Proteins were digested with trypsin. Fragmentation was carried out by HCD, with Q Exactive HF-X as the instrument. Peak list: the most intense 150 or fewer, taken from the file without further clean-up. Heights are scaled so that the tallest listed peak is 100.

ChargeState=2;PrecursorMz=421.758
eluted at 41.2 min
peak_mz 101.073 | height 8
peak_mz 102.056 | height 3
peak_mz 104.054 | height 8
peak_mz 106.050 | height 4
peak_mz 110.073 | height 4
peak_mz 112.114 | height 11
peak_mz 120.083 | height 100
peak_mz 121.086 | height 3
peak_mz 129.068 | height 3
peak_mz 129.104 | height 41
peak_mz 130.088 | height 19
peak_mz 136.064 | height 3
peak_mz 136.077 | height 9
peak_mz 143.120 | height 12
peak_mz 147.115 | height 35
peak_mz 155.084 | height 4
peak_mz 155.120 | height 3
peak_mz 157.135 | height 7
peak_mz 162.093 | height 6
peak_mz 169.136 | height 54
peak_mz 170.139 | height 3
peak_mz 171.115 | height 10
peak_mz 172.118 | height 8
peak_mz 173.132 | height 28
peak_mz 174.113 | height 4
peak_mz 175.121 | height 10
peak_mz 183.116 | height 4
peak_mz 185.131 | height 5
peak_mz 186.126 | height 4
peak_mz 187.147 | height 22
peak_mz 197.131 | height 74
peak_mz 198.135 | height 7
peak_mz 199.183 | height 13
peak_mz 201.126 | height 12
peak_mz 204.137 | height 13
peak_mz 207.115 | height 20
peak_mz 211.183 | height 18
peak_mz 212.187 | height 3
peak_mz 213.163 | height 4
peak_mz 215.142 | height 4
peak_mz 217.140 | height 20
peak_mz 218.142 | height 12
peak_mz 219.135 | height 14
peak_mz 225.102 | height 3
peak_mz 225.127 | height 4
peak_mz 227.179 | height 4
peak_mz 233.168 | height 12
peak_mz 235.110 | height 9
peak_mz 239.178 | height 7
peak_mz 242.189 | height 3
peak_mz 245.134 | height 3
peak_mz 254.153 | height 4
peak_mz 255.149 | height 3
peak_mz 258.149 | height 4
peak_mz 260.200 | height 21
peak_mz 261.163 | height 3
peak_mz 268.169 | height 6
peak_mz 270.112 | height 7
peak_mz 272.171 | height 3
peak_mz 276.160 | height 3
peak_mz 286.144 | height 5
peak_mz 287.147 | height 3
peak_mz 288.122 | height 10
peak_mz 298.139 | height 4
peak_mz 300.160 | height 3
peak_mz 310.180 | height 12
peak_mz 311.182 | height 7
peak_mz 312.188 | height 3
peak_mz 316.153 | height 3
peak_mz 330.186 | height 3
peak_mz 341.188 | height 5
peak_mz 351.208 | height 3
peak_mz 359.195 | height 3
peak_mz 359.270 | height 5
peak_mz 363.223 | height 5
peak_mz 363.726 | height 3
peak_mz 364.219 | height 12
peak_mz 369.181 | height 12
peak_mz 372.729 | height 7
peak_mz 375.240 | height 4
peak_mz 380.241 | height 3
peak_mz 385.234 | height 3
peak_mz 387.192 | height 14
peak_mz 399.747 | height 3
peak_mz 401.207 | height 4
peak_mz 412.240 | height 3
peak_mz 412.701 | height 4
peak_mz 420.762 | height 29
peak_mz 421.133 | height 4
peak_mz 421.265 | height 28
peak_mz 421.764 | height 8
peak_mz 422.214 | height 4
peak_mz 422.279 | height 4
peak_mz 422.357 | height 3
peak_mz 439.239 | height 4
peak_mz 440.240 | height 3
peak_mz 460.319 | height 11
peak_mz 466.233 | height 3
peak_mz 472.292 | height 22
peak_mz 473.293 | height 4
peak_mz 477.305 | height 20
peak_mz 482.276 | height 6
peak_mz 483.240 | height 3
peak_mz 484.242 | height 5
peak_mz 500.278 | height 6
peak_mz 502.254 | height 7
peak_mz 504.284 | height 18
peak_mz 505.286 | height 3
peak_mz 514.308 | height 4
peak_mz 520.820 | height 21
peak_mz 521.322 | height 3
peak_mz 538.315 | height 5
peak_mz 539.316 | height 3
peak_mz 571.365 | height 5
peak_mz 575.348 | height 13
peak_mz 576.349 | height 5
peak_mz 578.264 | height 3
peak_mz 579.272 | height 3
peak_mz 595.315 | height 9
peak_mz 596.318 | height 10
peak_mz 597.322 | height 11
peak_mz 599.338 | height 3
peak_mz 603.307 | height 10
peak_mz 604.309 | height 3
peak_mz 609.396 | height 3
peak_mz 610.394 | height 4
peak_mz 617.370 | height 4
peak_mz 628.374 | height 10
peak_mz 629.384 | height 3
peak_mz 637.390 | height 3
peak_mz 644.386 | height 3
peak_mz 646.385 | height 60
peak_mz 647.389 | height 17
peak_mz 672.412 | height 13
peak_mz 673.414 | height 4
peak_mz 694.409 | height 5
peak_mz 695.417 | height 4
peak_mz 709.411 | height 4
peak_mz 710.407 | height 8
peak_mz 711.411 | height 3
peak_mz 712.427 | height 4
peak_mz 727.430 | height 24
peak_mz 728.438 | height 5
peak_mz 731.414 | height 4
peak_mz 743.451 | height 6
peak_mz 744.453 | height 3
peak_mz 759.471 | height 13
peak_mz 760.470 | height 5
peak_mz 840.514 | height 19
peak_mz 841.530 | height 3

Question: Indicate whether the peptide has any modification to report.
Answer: Yes. To be listed: dehydration on T1.

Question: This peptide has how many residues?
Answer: Number of residues: 8.

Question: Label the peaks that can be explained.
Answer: 129.10: y1-18 | 130.09: y1-17 | 147.12: y1 | 169.14: a2 | 170.14: a2 13C | 197.13: b2 | 198.14: b2 13C | 242.19: y2-18 | 260.20: y2 | 268.17: b3 | 270.11: int. ADT-18 | 288.12: int. ADT | 300.16: int. IAD | 316.15: int. DTV | 359.27: y3 | 380.24: y7^2 | 387.19: int. ADTV | 401.21: int. IADT | 460.32: y4 | 466.23: b5-18 | 484.24: b5 | 575.35: y5 | 576.35: y5 13C | 628.37: y6-18 | 646.39: y6 | 647.39: y6 13C | 759.47: y7 | 760.47: y7 13C

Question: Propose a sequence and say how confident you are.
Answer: T[Dehydrated]IADTVLK
Estimated probability: 0.90

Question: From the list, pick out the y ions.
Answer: y1, y2, y3, y4, y5, y6 and y7.

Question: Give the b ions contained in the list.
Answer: b2, b3 and b5.

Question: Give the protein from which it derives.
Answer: Large ribosomal subunit protein uL1 (rplA, A0AB35G256, Leuconostoc gelidum), residues 192 to 199.